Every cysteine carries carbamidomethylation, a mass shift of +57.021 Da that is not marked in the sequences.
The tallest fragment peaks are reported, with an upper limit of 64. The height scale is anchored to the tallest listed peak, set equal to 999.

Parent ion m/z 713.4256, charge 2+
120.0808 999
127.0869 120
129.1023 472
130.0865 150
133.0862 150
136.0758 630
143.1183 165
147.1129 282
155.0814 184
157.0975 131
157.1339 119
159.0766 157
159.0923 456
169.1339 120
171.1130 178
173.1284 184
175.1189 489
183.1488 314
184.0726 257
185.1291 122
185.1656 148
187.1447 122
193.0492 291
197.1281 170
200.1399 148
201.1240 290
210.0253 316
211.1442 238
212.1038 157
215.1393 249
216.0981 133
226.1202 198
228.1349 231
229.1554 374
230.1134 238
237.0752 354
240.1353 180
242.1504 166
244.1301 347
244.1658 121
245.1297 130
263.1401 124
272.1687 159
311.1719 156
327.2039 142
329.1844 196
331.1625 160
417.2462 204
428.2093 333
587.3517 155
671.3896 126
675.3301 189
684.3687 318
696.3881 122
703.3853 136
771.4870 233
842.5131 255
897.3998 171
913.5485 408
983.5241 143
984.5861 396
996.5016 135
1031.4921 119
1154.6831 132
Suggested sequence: TGLGIAAAALAVAGAAK
Confidence: 0.50
Alternatives: TGLGLAAAALAVAGAAK [0.50]
These differ only by I and L, which have the same mass.
Precursor neutral mass: 1424.837 Da
Peak annotations, assuming the first:
120.0808 999 unknown
127.0869 120 unknown
129.1023 472 y1-H2O+
130.0865 150 y1-NH3+
133.0862 150 unknown
136.0758 630 unknown
143.1183 165 unknown
147.1129 282 y1+
155.0814 184 unknown
157.0975 131 unknown
157.1339 119 unknown
159.0766 157 b2+
159.0923 456 unknown
169.1339 120 unknown
171.1130 178 unknown
173.1284 184 unknown
175.1189 489 unknown
183.1488 314 unknown
184.0726 257 unknown
185.1291 122 unknown
185.1656 148 unknown
187.1447 122 unknown
193.0492 291 unknown
197.1281 170 unknown
200.1399 148 y2-H2O+
201.1240 290 y2-NH3+
210.0253 316 unknown
211.1442 238 unknown
212.1038 157 unknown
215.1393 249 unknown
216.0981 133 unknown
226.1202 198 unknown
228.1349 231 GLG internal
229.1554 374 unknown
230.1134 238 unknown
237.0752 354 unknown
240.1353 180 unknown
242.1504 166 GIA internal
244.1301 347 unknown
244.1658 121 a3+
245.1297 130 unknown
263.1401 124 unknown
272.1687 159 unknown
311.1719 156 b4-H2O+
327.2039 142 IAAA internal
329.1844 196 b4+
331.1625 160 unknown
417.2462 204 y5+
428.2093 333 unknown
587.3517 155 y7+
671.3896 126 unknown
675.3301 189 unknown
684.3687 318 unknown
696.3881 122 unknown
703.3853 136 unknown
771.4870 233 unknown
842.5131 255 y10+
897.3998 171 unknown
913.5485 408 y11+
983.5241 143 unknown
984.5861 396 y12+
996.5016 135 unknown
1031.4921 119 unknown
1154.6831 132 y14+

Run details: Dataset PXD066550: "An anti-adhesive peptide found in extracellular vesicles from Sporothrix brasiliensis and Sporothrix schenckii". This sample is of Sporothrix sp. origin. The proteins had been digested by trypsin. Instrument = Orbitrap Exploris 480; fragmentation = HCD.